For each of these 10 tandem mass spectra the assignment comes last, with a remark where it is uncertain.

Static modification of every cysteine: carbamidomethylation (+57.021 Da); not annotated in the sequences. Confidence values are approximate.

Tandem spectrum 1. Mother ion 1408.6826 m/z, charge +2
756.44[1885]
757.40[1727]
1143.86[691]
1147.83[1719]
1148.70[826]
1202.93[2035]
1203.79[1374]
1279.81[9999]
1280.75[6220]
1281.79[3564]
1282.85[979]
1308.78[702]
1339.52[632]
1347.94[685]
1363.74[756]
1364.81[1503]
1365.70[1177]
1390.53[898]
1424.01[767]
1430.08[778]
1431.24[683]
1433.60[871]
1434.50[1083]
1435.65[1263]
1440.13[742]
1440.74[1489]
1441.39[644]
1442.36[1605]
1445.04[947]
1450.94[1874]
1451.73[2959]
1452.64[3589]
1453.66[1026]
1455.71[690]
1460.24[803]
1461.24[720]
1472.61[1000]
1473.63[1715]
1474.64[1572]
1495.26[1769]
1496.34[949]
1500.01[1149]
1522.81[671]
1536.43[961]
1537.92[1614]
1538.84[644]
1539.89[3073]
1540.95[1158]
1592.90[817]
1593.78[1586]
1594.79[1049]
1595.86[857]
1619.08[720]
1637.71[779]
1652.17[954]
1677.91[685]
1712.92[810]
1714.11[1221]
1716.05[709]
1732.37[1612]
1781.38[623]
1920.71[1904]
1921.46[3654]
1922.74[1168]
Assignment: QGIIPDGTIDLVAASGYQ[Deamidated]CVPEPEER via the M+1 peak
Match probability: 20%
Alternatives: QGIIPDGTIDLVAASGYQCVPEPEER via the M+2 peak - 10%
Observed mass: 2815.351 Da (M+1 peak)
Marked peaks under the best match: y6 at 756.44, y12 at 1451.73, y13 at 1522.81, y14 at 1593.78, y22++ at 1202.93, b14 at 1364.81, y12-H2O at 1433.60, b14-NH3 at 1347.94, a15 at 1424.01, b14 iso1 at 1365.70, y14 iso1 at 1594.79

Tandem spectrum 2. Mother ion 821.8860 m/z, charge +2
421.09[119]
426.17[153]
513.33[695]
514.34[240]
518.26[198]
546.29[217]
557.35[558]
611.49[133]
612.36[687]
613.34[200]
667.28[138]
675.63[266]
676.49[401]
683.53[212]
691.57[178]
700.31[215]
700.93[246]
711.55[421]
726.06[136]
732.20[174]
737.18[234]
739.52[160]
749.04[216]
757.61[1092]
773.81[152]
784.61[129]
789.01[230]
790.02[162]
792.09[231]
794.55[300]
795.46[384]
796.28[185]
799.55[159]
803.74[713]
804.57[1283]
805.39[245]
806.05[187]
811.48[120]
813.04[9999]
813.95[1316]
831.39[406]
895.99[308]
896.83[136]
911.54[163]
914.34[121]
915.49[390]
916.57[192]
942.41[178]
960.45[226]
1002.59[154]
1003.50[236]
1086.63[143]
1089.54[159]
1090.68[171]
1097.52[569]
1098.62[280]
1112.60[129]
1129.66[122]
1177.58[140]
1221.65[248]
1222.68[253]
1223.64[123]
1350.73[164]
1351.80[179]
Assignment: QYSSSSSGFVVSHGGR via the M+1 peak
Match probability: 99%
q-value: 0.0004 | Species: Chlamydomonas reinhardtii | Observed mass: 1641.757 Da (M+1 peak)
Marked peaks: y5 at 513.33, y7 at 711.55, y9 at 915.49, y15++ at 757.61, y5 iso1 at 514.34, y9 iso1 at 916.57

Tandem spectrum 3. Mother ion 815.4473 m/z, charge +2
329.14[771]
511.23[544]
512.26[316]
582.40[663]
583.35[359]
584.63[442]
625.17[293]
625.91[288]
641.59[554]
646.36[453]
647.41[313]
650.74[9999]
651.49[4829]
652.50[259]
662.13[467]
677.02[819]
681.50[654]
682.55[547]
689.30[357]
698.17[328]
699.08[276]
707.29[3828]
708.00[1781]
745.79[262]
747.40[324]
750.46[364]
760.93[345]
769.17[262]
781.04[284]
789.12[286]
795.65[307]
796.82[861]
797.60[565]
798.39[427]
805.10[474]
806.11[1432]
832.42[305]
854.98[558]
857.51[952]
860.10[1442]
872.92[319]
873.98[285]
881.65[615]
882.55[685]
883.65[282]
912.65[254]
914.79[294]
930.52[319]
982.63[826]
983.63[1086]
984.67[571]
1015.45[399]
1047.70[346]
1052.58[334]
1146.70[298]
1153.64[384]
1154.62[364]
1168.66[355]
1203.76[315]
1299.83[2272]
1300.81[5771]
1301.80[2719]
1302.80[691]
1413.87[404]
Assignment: SQLPGYTSIVAGHVAK via the M+2 peak
Match probability: 85%
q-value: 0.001 | Species: Chlamydomonas reinhardtii | Observed mass: 1628.880 Da (M+2 peak)
Marked peaks: y5 at 511.23, y6 at 582.40, y7 at 681.50, y9 at 881.65, y10 at 982.63, y13 at 1299.83, y13++ at 650.74, y14++ at 707.29, b3 at 329.14, b6 at 646.36, b7 at 747.40, b9-NH3 at 930.52, a12 at 1146.70

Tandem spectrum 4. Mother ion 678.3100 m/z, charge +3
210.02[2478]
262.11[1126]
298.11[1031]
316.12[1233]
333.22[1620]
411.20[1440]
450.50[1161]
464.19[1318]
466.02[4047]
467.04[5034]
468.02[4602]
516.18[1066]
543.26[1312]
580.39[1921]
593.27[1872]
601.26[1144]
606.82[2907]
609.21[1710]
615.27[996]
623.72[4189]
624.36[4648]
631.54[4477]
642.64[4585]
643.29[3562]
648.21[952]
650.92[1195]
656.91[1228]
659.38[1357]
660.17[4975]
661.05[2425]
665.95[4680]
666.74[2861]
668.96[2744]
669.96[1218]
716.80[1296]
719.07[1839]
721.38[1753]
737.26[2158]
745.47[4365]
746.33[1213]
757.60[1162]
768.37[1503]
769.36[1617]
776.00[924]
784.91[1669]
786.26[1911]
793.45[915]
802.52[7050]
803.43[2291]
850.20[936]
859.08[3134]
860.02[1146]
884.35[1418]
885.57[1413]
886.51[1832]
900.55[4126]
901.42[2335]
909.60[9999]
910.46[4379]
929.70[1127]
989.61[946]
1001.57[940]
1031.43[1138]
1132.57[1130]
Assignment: DVTLNGSVSQM[Oxidation]YQEMASR via the M+1 peak
Match probability: 80%
Alternatives: DVTLNGSVSQMYQEM[Oxidation]ASR via the M+1 peak - 20%
Species: Chlamydomonas reinhardtii | Observed mass: 2031.908 Da (M+1 peak)
Marked peaks under the best match: y2 at 262.11, y3 at 333.22, y4 at 464.19, y5 at 593.27, y6 at 721.38, y7 at 884.35, y8 at 1031.43, y8++ at 516.18, y9++ at 580.39, y10++ at 623.72, y12++ at 716.80, y13++ at 745.47, y14++ at 802.52, y15++ at 859.08, y16++ at 909.60, b3 at 316.12, b5 at 543.26, b8 at 786.26, b10 at 1001.57, b14++ at 784.91, b17++ at 929.70, b3-H2O at 298.11, b4-H2O at 411.20, b8-H2O at 768.37, b8-NH3 at 769.36, b14-H2O++ at 776.00, a7 at 659.38

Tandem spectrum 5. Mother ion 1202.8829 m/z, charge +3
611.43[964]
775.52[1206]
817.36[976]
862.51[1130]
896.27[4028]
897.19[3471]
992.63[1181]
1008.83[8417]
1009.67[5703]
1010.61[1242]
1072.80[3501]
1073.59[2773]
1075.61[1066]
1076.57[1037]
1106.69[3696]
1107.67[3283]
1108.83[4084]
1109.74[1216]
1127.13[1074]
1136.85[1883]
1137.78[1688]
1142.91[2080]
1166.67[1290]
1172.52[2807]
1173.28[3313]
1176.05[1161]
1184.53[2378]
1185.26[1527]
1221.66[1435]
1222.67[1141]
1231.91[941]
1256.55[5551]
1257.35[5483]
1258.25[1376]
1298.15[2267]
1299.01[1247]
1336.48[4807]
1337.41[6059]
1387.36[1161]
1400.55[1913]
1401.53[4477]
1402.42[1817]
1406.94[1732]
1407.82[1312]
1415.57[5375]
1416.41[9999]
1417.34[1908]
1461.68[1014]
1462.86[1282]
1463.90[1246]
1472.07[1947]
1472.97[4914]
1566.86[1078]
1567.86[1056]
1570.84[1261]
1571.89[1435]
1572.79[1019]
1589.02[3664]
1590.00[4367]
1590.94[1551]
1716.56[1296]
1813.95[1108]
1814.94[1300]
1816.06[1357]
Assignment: STTDGSILGTCPAAQQPQ[Deamidated]PEDDLDPFSGCLGNVR via the M+2 peak
Match probability: 40%
Alternatives: STTDGSILGTCPAAQ[Deamidated]QPQPEDDLDPFSGCLGNVR via the M+2 peak - 25%; STTDGSILGTCPAAQQ[Deamidated]PQPEDDLDPFSGCLGNVR via the M+2 peak - 15%; STTDGSILGTCPAAQQPQPEDDLDPFSGCLGN[Deamidated]VR via the M+2 peak - 5%
Species: Chlamydomonas reinhardtii | Observed mass: 3605.627 Da (M+2 peak)
Marked peaks under the best match: y8 at 862.51, y10 at 1106.69, y11 at 1221.66, y11++ at 611.43, y16++ at 896.27, y18++ at 1008.83, y23++ at 1256.55, y24++ at 1336.48, y25++ at 1387.36, b16 at 1589.02, y9-NH3 at 992.63, b11-H2O at 1075.61, b16-H2O at 1570.84, b22-H2O++ at 1127.13, y7 or b8 at 775.52, y21++ or b12-H2O at 1172.52, b27-H2O++ or y26-H2O++ at 1406.94, y26++ or b27++ at 1415.57, b16-NH3 or b30-H2O++ at 1571.89, y10 iso1 at 1107.67, y11 iso1 at 1222.67, b16 iso1 at 1590.00

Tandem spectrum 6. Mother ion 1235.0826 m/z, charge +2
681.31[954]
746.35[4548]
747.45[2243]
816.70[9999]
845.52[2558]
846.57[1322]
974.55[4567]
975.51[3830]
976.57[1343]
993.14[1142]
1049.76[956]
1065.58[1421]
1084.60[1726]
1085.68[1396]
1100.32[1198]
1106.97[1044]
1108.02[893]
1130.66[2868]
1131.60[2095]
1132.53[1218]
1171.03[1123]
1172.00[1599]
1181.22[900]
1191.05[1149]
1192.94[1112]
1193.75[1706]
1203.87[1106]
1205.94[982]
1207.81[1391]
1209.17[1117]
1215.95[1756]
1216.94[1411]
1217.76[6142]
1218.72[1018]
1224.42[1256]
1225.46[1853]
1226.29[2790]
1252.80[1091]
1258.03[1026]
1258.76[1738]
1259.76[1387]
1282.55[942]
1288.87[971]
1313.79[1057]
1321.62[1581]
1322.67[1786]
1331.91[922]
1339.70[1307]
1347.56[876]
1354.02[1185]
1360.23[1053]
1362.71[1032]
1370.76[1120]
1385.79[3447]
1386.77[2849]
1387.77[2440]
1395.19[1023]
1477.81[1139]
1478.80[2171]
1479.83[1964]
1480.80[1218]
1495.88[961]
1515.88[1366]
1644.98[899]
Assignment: QQQGQQQQQQQ[Deamidated]GVEVGAQGEER
Match probability: 60%
Alternatives: QQQGQQQQQQ[Deamidated]QGVEVGAQGEER - 15%; QQQGQQQQQ[Deamidated]QQGVEVGAQGEER - 5%
Species: Chlamydomonas reinhardtii | Observed mass: 2468.151 Da
Marked peaks under the best match: y7 at 746.35, y8 at 845.52, y9 at 974.55, y11 at 1130.66, y13 at 1387.77, y14 at 1515.88, b11 at 1339.70, b13 at 1495.88, b6-NH3 at 681.31, b9-NH3 at 1065.58, b11-H2O at 1321.62, b11-NH3 at 1322.67, b13-H2O at 1477.81, b13-NH3 at 1478.80, precursor-H2O++ at 1226.29, y7 iso1 at 747.45, y8 iso1 at 846.57, y11 iso1 at 1131.60, b13-NH3 iso1 at 1479.83

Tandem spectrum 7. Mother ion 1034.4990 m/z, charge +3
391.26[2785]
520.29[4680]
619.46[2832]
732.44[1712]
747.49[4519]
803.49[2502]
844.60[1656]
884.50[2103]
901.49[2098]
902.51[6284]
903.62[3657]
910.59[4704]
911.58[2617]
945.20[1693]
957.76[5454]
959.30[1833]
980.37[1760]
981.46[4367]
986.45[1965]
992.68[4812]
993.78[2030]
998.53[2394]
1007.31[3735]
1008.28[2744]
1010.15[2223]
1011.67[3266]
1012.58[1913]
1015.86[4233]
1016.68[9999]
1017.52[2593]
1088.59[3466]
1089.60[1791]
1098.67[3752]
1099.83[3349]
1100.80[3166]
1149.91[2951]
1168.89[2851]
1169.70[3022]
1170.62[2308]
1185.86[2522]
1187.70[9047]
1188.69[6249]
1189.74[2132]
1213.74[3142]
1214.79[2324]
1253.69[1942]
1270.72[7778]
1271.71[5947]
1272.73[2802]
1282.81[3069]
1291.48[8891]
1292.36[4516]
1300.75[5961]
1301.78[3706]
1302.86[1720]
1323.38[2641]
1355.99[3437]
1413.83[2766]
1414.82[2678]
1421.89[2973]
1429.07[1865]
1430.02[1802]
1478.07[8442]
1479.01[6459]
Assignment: MLWETAAVDAVILDSSQ[Deamidated]GDSTYQVEMIK
Match probability: 75%
Alternatives: MLWETAAVDAVILDSSQGDSTYQVEMIK via the M+1 peak - 15%
Species: Chlamydomonas reinhardtii | Observed mass: 3100.475 Da
Marked peaks under the best match: y3 at 391.26, y4 at 520.29, y5 at 619.46, y6 at 747.49, y7 at 910.59, y8 at 1011.67, y9 at 1098.67, y10 at 1213.74, y11 at 1270.72, y16++ at 901.49, y22++ at 1185.86, y26++ at 1429.07, b6 at 732.44, b7 at 803.49, b8 at 902.51, b10 at 1088.59, b11 at 1187.70, b12 at 1300.75, b13 at 1413.83, b18++ at 945.20, b26++ at 1421.89, b27++ at 1478.07, y11-NH3 at 1253.69, y18-H2O++ at 998.53, b8-H2O at 884.50, b24-H2O++ or b12-H2O at 1282.81, b8 iso1 at 903.62, y7 iso1 at 911.58, y8 iso1 at 1012.58, b10 iso1 at 1089.60, b11 iso1 at 1188.69, y10 iso1 at 1214.79, b12 iso1 at 1301.78, b13 iso1 at 1414.82

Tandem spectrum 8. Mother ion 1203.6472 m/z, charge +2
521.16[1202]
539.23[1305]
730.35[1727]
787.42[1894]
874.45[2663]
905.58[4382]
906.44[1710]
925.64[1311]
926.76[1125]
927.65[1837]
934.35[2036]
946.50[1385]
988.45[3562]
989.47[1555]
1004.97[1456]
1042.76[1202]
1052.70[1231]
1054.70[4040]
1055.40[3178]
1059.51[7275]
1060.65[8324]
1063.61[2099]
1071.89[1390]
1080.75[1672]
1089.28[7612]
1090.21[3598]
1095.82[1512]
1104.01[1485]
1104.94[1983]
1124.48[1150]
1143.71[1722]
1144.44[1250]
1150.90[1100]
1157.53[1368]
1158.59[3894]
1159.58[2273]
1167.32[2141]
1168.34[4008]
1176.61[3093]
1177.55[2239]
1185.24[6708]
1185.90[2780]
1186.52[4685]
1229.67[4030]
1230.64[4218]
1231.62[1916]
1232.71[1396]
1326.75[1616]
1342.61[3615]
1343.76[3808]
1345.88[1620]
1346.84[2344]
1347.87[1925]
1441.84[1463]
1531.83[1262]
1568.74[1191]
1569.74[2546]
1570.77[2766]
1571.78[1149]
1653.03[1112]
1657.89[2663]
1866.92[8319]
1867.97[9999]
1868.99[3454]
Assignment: EVGPGVPLSGAVLAVANSGPGGTGSVR via the M+1 peak
Match probability: 99%
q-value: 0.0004 | Species: Chlamydomonas reinhardtii | Observed mass: 2405.280 Da (M+1 peak)
Marked peaks: y8 at 730.35, y9 at 787.42, y10 at 874.45, y11 at 988.45, y12 at 1059.51, y13 at 1158.59, y14 at 1229.67, y15 at 1342.61, y16 at 1441.84, y18 at 1569.74, y21 at 1866.92, y24++ at 1060.65, y25++ at 1089.28, b6 at 539.23, b12 at 1063.61, b13 at 1176.61, b15 at 1346.84, b17 at 1531.83, b6-H2O at 521.16, b11-H2O at 946.50, b19-H2O at 1657.89, y11 iso1 at 989.47, y13 iso1 at 1159.58, b13 iso1 at 1177.55, y15 iso1 at 1343.76, b15 iso1 at 1347.87, y18 iso1 at 1570.77, y21 iso1 at 1867.97

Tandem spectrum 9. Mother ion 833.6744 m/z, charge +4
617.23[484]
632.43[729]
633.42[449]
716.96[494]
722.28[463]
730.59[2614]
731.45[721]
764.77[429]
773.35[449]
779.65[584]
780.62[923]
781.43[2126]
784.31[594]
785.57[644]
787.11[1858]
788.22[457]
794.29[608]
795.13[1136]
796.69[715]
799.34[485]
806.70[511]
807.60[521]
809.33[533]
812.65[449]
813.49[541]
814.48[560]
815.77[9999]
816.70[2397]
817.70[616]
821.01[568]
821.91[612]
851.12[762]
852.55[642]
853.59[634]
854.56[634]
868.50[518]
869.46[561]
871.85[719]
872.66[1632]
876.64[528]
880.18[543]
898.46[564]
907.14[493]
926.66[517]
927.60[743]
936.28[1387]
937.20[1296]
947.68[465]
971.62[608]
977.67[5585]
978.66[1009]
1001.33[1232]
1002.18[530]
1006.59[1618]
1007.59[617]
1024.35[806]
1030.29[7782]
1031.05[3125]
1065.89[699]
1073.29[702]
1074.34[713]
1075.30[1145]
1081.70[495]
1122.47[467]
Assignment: LEASPDDVKQVFEELGIPVHSIFFDNVER via the M+2 peak
Match probability: 90%
Alternatives: LEASPDDVKQVFEELGIPVHSIFFDN[Deamidated]VER via the M+1 peak - 5%
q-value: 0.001 | Species: Chlamydomonas reinhardtii | Observed mass: 3330.668 Da (M+2 peak)
Marked peaks under the best match: y13++ at 787.11, y14++ at 815.77, y17++ at 1001.33, y27+++ at 1030.29, b17++ or y16++ at 936.28

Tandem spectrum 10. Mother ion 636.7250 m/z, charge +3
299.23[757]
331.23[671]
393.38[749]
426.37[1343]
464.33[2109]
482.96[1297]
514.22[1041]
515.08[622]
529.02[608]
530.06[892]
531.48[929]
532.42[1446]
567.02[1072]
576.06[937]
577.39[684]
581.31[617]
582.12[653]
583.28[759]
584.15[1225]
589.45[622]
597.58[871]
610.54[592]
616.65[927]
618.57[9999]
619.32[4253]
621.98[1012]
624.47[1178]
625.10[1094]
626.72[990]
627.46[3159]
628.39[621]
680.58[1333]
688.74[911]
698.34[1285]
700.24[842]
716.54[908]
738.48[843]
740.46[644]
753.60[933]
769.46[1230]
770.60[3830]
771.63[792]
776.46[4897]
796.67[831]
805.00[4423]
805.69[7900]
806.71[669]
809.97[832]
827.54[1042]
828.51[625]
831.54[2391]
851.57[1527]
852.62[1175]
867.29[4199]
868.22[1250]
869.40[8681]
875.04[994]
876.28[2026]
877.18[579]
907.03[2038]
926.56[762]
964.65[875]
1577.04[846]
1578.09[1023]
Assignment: AARPLTQLLVSLLAERR via the M+1 peak
Match probability: 99%
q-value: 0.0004 | Species: Chlamydomonas reinhardtii | Observed mass: 1907.153 Da (M+1 peak)
Marked peaks: y2 at 331.23, y4 at 531.48, y9++ at 529.02, y12++ at 700.24, y14++ at 805.00, b3 at 299.23, b6 at 610.54, b7 at 738.48, b8 at 851.57, b8++ at 426.37, b9 at 964.65, b9++ at 482.96, b10++ at 532.42, b11++ at 576.06, b13++ at 688.74, b15 at 1577.04, b16++ at 867.29, y4-NH3 at 514.22, y6-NH3 at 740.46, y7-NH3 at 827.54, y8-NH3 at 926.56, b11-H2O++ at 567.02, y7-NH3 iso1 at 828.51, b15 iso1 at 1578.09

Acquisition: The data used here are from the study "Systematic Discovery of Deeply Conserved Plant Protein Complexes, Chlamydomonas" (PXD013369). Derived from Chlamydomonas reinhardtii. The protease here was trypsin. Fragment tolerance: 0.5 m/z.